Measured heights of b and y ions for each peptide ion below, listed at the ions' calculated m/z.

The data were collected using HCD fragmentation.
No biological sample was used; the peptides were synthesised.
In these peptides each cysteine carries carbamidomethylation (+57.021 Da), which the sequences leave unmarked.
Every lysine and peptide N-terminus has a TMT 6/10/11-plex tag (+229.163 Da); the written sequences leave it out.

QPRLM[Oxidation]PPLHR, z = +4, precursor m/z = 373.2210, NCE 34
Mz 362.737 Int 100 b4++; Mz 436.255 Int 98 b5++
Mz 312.178 Int 55 y2; Mz 306.195 Int 52 b3++
Mz 425.262 Int 29 y3; Mz 175.119 Int 28 y1
Mz 522.315 Int 23 y4; Mz 156.593 Int 7 y2++
Mz 310.187 Int 6 y5++; Mz 358.229 Int 6 b1
Mz 619.367 Int 4 y5; Mz 261.661 Int 2 y4++
Mz 484.781 Int 2 b6++; Mz 566.824 Int 2 y9++
Mz 589.849 Int 1 b8++

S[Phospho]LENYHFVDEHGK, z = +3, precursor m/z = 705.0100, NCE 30
Mz 433.297 Int 100 y2; Mz 527.234 Int 65 b6++
Mz 570.356 Int 51 y3; Mz 814.426 Int 50 y5
Mz 913.494 Int 37 y6; Mz 285.682 Int 35 y3++
Mz 530.785 Int 34 y7++; Mz 916.401 Int 32 b5
Mz 699.399 Int 31 y4; Mz 600.768 Int 29 b7++
Mz 376.276 Int 27 y1; Mz 707.816 Int 24 b9++
Mz 599.314 Int 17 y8++; Mz 1060.562 Int 17 y7
Mz 457.251 Int 16 y6++; Mz 753.338 Int 16 b4
Mz 407.716 Int 14 y5++; Mz 650.302 Int 13 b8++
Mz 350.203 Int 11 y4++; Mz 772.337 Int 10 b10++
Mz 397.169 Int 9 b1; Mz 639.295 Int 5 b3
Mz 737.867 Int 4 y10++; Mz 858.931 Int 4 y12++
Mz 1053.460 Int 4 b6; Mz 1197.621 Int 4 y8
Mz 680.846 Int 3 y9++; Mz 802.389 Int 2 y11++

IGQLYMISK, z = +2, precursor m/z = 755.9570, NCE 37
Mz 528.334 Int 100 b3; Mz 463.308 Int 88 y2
Mz 804.482 Int 79 b5; Mz 935.522 Int 70 b6
Mz 641.418 Int 69 b4; Mz 343.254 Int 59 b1
Mz 870.496 Int 56 y5; Mz 707.432 Int 54 y4
Mz 576.392 Int 50 y3; Mz 1168.660 Int 45 y8
Mz 376.276 Int 44 y1; Mz 400.276 Int 38 b2
Mz 1048.606 Int 34 b7; Mz 983.580 Int 28 y6
Mz 1135.638 Int 12 b8; Mz 1111.638 Int 6 y7

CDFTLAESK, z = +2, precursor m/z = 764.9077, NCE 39
Mz 376.276 Int 100 y1; Mz 463.308 Int 25 y2
Mz 663.387 Int 15 y4; Mz 753.344 Int 15 b4
Mz 505.228 Int 14 b2; Mz 866.428 Int 11 b5
Mz 592.350 Int 10 y3; Mz 652.296 Int 10 b3
Mz 776.472 Int 9 y5; Mz 937.465 Int 9 b6
Mz 877.519 Int 8 y6; Mz 1066.508 Int 7 b7
Mz 1024.588 Int 3 y7

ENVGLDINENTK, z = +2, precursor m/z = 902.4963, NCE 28
Mz 857.457 Int 100 b6; Mz 947.536 Int 74 y6
Mz 572.324 Int 57 b3; Mz 359.213 Int 44 b1
Mz 473.256 Int 41 b2; Mz 1232.668 Int 37 y9
Mz 591.366 Int 34 y3; Mz 376.276 Int 30 y1
Mz 834.452 Int 30 y5; Mz 742.430 Int 26 b5
Mz 1062.563 Int 24 y7; Mz 477.323 Int 23 y2
Mz 629.346 Int 19 b4; Mz 970.541 Int 17 b7
Mz 1213.626 Int 13 b9; Mz 720.409 Int 12 y4
Mz 1445.780 Int 12 y11; Mz 1084.584 Int 9 b8
Mz 1331.737 Int 9 y10; Mz 1175.647 Int 8 y8
Mz 1428.717 Int 7 b11; Mz 1327.669 Int 6 b10
Mz 723.393 Int 3 y11++

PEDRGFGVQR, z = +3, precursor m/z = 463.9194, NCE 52
Mz 175.119 Int 100 y1; Mz 459.267 Int 31 y4
Mz 571.292 Int 27 b3; Mz 456.266 Int 25 b2
Mz 663.357 Int 17 y6; Mz 303.178 Int 16 y2
Mz 364.200 Int 10 b4++; Mz 606.336 Int 9 y5
Mz 494.756 Int 7 b7++; Mz 402.246 Int 6 y3
Mz 392.711 Int 5 b5++; Mz 410.233 Int 4 y7++
Mz 466.245 Int 3 b6++; Mz 327.223 Int 2 b1
Mz 467.746 Int 2 y8++; Mz 532.268 Int 1 y9++

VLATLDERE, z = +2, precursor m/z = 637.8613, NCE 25
Mz 433.204 Int 100 y3; Mz 842.518 Int 49 b6
Mz 329.239 Int 10 b1; Mz 564.335 Int 10 b8++
Mz 304.162 Int 9 y2; Mz 946.484 Int 5 y8
Mz 442.323 Int 4 b2; Mz 513.360 Int 3 b3
Mz 971.561 Int 3 b7; Mz 614.407 Int 2 b4
Mz 727.492 Int 2 b5; Mz 833.400 Int 2 y7
Mz 148.060 Int 1 y1; Mz 548.231 Int 1 y4
Mz 762.363 Int 1 y6

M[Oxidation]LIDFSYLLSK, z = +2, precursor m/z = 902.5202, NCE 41
Mz 463.308 Int 100 y2; Mz 376.276 Int 69 y1
Mz 576.392 Int 67 y3; Mz 377.206 Int 44 b1
Mz 689.476 Int 39 y4; Mz 1086.640 Int 28 y7
Mz 852.539 Int 25 y5; Mz 939.571 Int 24 y6
Mz 490.290 Int 18 b2; Mz 1201.667 Int 17 y8
Mz 718.401 Int 11 b4; Mz 603.374 Int 6 b3
Mz 952.501 Int 6 b6; Mz 1314.751 Int 6 y9
Mz 865.469 Int 4 b5; Mz 1427.835 Int 4 y10
Mz 1115.564 Int 3 b7; Mz 1228.649 Int 1 b8

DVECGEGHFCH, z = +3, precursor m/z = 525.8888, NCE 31
Mz 573.308 Int 100 b3; Mz 156.077 Int 91 y1
Mz 657.256 Int 52 y5; Mz 329.132 Int 47 y5++
Mz 444.266 Int 46 b2; Mz 710.795 Int 40 b10++
Mz 557.245 Int 38 b8++; Mz 790.360 Int 36 b5
Mz 463.176 Int 35 y3; Mz 502.179 Int 34 y8++
Mz 300.621 Int 29 y4++; Mz 316.107 Int 24 y2
Mz 843.320 Int 24 y7; Mz 919.403 Int 23 b6
Mz 733.339 Int 21 b4; Mz 976.424 Int 21 b7
Mz 600.235 Int 19 y4; Mz 630.779 Int 19 b9++
Mz 345.197 Int 16 b1; Mz 422.164 Int 13 y7++
Mz 786.299 Int 13 y6; Mz 1003.351 Int 10 y8
Mz 393.653 Int 8 y6++

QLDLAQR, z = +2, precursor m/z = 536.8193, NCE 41
Mz 586.340 Int 100 b3; Mz 487.299 Int 70 y4
Mz 175.119 Int 51 y1; Mz 699.424 Int 36 b4
Mz 358.229 Int 28 b1; Mz 770.461 Int 19 b5
Mz 471.313 Int 11 b2; Mz 715.410 Int 11 y6
Mz 374.215 Int 7 y3; Mz 602.326 Int 7 y5
Mz 303.178 Int 4 y2